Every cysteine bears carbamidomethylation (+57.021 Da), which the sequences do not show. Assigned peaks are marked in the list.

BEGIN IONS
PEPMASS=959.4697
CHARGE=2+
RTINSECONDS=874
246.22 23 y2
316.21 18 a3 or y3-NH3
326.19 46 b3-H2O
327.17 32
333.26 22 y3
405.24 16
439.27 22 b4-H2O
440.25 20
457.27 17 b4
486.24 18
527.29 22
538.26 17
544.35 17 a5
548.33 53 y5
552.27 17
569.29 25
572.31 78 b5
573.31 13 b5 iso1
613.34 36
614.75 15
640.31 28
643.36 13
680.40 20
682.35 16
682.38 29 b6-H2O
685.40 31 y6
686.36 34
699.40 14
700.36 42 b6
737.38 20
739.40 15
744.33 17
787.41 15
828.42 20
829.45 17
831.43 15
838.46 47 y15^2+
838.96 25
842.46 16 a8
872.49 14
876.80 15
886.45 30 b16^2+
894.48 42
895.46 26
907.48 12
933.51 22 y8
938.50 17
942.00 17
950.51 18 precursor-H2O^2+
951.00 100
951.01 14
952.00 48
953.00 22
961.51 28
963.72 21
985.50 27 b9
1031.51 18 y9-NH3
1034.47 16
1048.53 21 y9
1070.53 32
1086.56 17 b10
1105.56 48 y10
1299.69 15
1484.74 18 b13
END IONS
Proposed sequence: NQTIDQLGDTFHNTSVK
Confidence: very strong, 99%
Formula: C81H128N24O30; Precursor mass error: +1.1 ppm; Bonds covered: 14 of 16; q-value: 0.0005; From protein: Protein transport protein BET1 (BET1, P22804); Protein positions: 87-103; Taxon: Saccharomyces cerevisiae; Specificity: one end was not made by the enzyme; Order not shown by the fragments: N1-Q2, T3-I4

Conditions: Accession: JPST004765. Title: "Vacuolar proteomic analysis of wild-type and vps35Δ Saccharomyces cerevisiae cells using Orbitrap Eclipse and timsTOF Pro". Source organism: Saccharomyces cerevisiae. Sample details: strain: BY4741; material: isolated vacuoles; genotype: vps35 deletion; time: stationary phase. Protein cleavage by trypsin. Expect fragment mass errors of up to 0.5 m/z.